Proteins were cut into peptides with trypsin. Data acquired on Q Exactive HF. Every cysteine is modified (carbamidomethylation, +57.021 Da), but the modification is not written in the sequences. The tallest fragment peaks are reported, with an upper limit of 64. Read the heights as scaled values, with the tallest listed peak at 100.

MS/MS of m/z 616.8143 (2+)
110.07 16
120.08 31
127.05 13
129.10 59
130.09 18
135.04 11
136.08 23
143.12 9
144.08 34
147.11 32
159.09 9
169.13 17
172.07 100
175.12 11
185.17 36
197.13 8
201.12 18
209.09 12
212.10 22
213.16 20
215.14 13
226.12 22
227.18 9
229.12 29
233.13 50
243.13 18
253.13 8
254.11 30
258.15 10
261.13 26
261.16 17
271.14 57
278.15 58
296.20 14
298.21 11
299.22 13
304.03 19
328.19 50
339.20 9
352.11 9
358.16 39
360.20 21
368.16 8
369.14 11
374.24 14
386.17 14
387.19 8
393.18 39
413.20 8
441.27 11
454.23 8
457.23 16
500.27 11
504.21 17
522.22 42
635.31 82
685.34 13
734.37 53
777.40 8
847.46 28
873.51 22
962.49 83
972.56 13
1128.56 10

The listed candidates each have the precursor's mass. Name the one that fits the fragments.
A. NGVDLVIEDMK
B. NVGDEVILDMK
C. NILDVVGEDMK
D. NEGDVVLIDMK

Result: A, NGVDLVIEDMK. Matching the b and y ions to the spectrum gives 11 for A, 7 for B, 4 for C and 3 for D.

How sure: 0.99
Peaks accounted for:
147.11 y1
278.15 y2
393.18 y3
522.22 y4
635.31 y5
734.37 y6
847.46 y7
962.49 y8
172.07 b2
271.14 b3
386.17 b4
129.10 y1-H2O
130.09 y1-NH3
261.13 y2-NH3
504.21 y4-H2O
253.13 b3-H2O
254.11 b3-NH3
368.16 b4-H2O
369.14 b4-NH3
144.08 a2
185.17 LV-CO internal
201.12 DL-CO internal
213.16 LV internal
215.14 IE-CO internal
229.12 DL internal
243.13 IE internal
328.19 VDL internal
358.16 IED internal
441.27 DLVI internal
457.23 VIED internal